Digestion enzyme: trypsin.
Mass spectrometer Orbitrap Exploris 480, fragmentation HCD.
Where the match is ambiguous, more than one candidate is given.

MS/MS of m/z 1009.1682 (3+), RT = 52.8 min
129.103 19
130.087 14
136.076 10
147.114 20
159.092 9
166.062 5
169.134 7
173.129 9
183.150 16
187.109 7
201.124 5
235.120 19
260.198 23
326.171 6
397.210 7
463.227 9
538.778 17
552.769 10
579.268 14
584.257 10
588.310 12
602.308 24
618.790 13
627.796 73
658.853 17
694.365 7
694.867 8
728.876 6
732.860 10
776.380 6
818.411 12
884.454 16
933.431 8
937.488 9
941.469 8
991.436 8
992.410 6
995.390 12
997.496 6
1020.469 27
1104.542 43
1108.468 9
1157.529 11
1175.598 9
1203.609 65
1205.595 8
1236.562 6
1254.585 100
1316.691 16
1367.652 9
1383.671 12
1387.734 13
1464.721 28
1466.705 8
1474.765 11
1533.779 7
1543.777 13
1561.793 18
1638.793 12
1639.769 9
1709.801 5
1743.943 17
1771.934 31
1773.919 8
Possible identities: {"SLDSPRLDGYVLASSPIPHSDWNEELK": "99%"}
Elemental formula: C134H205N35O45; Explained intensity: 79%; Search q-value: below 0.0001; Order not fixed by the main ion series: S1-L2, D3-D8, P16-I17, W22-E25
Interpreted peaks: y1-H2O 129.103, y1-NH3 130.087, imm(Y) 136.076, y1 147.114, imm(W) 159.092, a2 173.129, b2 201.124, internal-PH 235.120, y2 260.198, b10(2+) 552.769, y9(2+) 579.268, b11(2+) 602.308, y10-H2O(2+) 618.790, y10(2+) 627.796, b12(2+) 658.853, b13(2+) 694.365, b13(2+) isotope 694.867, b14-H2O(2+) 728.876, y12(2+) 732.860, y13(2+) 776.380, y6 818.411, b8 884.454, y7 933.431, b9 941.469, y8 1020.469, b10 1104.542, y9 1157.529, b11 1203.609, y10-H2O 1236.562, y10 1254.585, b12 1316.691, b25(2+) 1383.671, b13 1387.734, y12 1464.721, b14 1474.765, b15-H2O 1543.777, b15 1561.793, y14 1638.793, a17 1743.943, b17 1771.934